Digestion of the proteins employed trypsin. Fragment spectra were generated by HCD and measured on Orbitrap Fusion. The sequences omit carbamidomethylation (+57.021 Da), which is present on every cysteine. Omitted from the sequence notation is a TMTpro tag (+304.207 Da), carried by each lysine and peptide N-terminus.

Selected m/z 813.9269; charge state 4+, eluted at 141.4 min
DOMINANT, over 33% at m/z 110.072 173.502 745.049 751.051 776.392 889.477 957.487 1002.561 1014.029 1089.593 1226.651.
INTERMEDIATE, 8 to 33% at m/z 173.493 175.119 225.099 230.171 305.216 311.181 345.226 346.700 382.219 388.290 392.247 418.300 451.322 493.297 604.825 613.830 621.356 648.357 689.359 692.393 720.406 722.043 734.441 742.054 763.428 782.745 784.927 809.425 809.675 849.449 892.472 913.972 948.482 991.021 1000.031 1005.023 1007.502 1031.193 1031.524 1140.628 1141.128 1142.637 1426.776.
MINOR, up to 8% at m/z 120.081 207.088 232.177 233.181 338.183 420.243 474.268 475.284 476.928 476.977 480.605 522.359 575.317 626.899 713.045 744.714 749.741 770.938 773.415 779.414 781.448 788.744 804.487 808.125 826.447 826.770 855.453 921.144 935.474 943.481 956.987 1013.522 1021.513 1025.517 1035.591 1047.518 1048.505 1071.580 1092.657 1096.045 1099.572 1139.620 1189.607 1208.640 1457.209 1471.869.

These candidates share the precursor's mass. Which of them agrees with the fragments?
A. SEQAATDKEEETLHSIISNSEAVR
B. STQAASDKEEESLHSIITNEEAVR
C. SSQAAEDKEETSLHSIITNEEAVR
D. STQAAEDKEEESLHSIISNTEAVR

D, which is STQAAEDKEEESLHSIISNTEAVR.

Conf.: near certain, 99%
Annotated peaks: imm. H 110.072 | y1 175.119 | HS-H2O internal 207.088 | HS internal 225.099 | intact tag 305.216 | SLH internal 338.183 | y3 345.226 | b1 392.247 | y4 474.268 | b2-H2O 475.284 | b2 493.297 | y5 575.317 | y11-H2O++ 604.825 | y11++ 613.830 | b3 621.356 | y6 689.359 | b4 692.393 | b8++ 720.406 | b14+++ 722.043 | b15+++ 751.051 | b5 763.428 | y7 776.392 | b9++ 784.927 | b16+++ 788.744 | precursor-H2O++++ 809.425 | precursor-NH3++++ 809.675 | b17+++ 826.447 | b10++ 849.449 | b18+++ 855.453 | y8 889.477 | b6 892.472 | b11++ 913.972 | b12-H2O++ 948.482 | b12++ 957.487 | y9 1002.561 | b13-H2O++ 1005.023 | b7 1007.502 | b13++ 1014.029 | y10-H2O 1071.580 | y10 1089.593 | y11-H2O 1208.640 | y11 1226.651 | y13 1426.776